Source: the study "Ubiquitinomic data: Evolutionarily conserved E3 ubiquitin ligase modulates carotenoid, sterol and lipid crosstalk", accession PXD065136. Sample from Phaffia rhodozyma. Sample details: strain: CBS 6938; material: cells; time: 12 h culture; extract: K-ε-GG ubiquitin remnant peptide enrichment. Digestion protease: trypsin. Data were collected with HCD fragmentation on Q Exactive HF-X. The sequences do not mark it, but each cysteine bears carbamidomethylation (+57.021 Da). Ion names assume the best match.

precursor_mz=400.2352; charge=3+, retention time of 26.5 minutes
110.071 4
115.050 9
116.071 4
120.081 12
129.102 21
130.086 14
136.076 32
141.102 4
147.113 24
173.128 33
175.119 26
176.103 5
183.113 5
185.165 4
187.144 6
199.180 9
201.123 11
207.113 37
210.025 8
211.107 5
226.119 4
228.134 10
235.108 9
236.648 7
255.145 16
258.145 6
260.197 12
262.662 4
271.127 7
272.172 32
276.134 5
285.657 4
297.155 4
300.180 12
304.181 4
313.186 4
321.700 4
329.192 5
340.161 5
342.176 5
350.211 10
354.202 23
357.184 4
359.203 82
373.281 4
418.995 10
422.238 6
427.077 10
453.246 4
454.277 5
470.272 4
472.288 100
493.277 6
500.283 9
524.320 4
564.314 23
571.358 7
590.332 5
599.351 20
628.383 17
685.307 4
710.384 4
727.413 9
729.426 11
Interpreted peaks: y_1 +R (175.119); y_2 +P (272.172); y_3 +S (359.203); y_4 +I (472.288); y_4++ (236.648); y_5 +V (571.358); y_6 +G (628.383); y_7 +T (729.426); b_2 +LN (228.134); b_3 +K[+114.0429] (470.272); b_6 +TGV (727.413); y_2-NH3 (255.145); y_3-NH3 (342.176); y_4-H2O (454.277); b_2-NH3 (211.107); b_3-NH3 (453.246); b_6-NH3 (710.384); int. IS-CO (173.128); int. IS-H2O (183.113); int. IS (201.123); int. TGV (258.145); int. K[+114.0429]TGV (500.283)
Shortlist:
1) LNK[+114.0429]TGVISPR (prob. 0.99)
Modified residues: a diglycine remnant of ubiquitin on K3; Error: +0.7 ppm; Explained intensity: 50%; Cleavages seen: 8 of 9; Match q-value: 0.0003; Species: Phaffia rhodozyma